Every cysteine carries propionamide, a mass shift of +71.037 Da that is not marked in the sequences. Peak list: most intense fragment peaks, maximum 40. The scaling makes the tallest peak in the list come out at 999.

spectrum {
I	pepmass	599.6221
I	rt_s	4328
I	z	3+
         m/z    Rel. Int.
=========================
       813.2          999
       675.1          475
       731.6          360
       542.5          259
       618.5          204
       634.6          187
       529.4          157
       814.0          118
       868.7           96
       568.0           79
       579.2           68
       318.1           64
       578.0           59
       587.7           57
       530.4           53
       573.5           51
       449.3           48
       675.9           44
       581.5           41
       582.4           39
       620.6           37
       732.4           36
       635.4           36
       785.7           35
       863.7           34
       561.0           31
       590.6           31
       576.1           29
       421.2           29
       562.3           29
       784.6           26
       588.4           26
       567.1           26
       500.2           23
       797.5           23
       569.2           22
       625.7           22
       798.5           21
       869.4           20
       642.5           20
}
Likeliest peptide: ATYLIDEADYIACHK
Match probability: 99%
PTMs: only the fixed ones
Monoisotopic mass: 1795.8451 Da
Precursor mass error: -0.3 ppm
Protein's organism: Clostridioides difficile
Measured neutral mass: 1795.844 Da
Residues whose order the peaks leave open: A1-T2, D6-I11, A12-K15
Assigned peaks: {"318.1": "b3-H2O", "449.3": "b4", "529.4": "y4", "530.4": "y4 M+1", "542.5": "y13 3+", "562.3": "b5", "618.5": "y10 2+", "634.6": "b11 2+", "675.1": "y11 2+", "731.6": "y12 2+", "813.2": "y13 2+"}

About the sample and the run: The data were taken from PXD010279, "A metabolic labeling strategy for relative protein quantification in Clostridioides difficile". This one is from Clostridioides difficile 630. Sample conditions: strain: 630Δerm; material: cells; extract: cytosolic protein fraction; medium: brain heart infusion (BHI) complex medium; time: late exponential phase; internal standard: 15N-labelled cells grown on 15N-CDCM. Peptides were produced with trypsin as the protease. Precursors were fragmented using CID; instrument: LTQ Orbitrap Velos. MS2 resolution: low (0.5 m/z tolerance).